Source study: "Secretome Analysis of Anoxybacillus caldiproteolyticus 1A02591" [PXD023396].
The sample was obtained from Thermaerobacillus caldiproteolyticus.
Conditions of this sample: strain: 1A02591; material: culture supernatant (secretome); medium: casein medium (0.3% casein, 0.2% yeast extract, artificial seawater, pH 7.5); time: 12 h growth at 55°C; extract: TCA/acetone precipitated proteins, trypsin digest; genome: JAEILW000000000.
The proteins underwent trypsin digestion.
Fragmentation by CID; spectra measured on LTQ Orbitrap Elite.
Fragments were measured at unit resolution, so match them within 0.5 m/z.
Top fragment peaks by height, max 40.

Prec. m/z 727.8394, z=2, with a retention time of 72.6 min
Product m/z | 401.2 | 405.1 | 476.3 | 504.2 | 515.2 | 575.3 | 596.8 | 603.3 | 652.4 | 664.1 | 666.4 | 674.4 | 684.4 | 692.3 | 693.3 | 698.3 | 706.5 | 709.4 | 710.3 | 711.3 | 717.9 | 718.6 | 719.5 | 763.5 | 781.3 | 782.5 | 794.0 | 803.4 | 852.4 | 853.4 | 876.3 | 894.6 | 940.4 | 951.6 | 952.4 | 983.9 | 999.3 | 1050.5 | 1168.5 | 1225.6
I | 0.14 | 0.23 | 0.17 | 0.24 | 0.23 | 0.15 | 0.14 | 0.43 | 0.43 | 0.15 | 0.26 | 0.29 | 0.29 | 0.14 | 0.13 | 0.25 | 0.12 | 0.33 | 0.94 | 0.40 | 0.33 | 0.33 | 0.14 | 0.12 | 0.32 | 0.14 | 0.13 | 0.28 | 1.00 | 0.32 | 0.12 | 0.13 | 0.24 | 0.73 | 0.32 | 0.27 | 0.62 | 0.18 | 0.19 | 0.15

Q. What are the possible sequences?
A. AGFEVVAEHPMGPN 0.99

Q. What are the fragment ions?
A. y4-NH3 401.2 | b4 405.1 | a5 or y9 2+ 476.3 | b5 504.2 | y5 515.2 | a6 575.3 | b6 603.3 | y6 652.4 | y12 2+ 664.1 | b7 674.4 | y13 2+ 692.3 | p-H2O 2+ 718.6 | y7 781.3 | y7 13C 782.5 | b8 803.4 | y8 852.4 | y8 13C 853.4 | b9 940.4 | y9 951.6 | y10 1050.5 | b11 1168.5 | b12 1225.6

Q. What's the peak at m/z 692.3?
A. m/z 692.3 is y13 2+: the last 13 residues (GFEVVAEHPMGPN), charge 2+.

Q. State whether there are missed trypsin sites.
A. Missed sites: 0.